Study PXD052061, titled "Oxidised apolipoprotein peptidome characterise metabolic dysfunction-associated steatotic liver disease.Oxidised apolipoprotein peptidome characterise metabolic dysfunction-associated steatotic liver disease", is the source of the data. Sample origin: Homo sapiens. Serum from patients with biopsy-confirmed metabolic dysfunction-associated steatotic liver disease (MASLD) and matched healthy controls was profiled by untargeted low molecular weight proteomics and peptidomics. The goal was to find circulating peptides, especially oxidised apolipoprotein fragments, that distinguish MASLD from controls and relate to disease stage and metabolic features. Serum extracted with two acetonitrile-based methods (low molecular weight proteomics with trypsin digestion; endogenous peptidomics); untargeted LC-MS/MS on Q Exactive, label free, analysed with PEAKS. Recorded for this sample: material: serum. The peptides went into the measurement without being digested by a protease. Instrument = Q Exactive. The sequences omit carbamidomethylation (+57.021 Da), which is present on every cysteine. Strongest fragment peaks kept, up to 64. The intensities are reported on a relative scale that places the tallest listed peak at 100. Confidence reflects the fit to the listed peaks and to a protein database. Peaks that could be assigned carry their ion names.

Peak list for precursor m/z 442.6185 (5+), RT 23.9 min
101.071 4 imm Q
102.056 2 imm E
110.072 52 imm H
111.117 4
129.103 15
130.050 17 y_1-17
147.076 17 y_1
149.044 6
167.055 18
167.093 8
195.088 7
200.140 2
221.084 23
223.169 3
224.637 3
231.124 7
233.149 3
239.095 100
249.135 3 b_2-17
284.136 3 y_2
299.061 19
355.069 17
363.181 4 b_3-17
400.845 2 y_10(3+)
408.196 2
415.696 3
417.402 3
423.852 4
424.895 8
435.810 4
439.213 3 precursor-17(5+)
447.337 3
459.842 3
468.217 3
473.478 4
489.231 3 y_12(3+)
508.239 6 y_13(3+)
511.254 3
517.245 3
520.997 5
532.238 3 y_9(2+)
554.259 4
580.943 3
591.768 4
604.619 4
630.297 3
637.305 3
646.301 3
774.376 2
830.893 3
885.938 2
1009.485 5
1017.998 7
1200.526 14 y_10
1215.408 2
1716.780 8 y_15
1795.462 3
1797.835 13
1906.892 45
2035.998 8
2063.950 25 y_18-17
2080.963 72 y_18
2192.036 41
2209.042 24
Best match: KHNLGHGHKHERDQGHGHQ
P(correct): 90%
Modifications: none
Theoretical neutral mass: 2208.0546 Da
Mass error: +0.7 ppm
Bond coverage: 8 of 18
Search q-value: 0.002
Taxon: Homo sapiens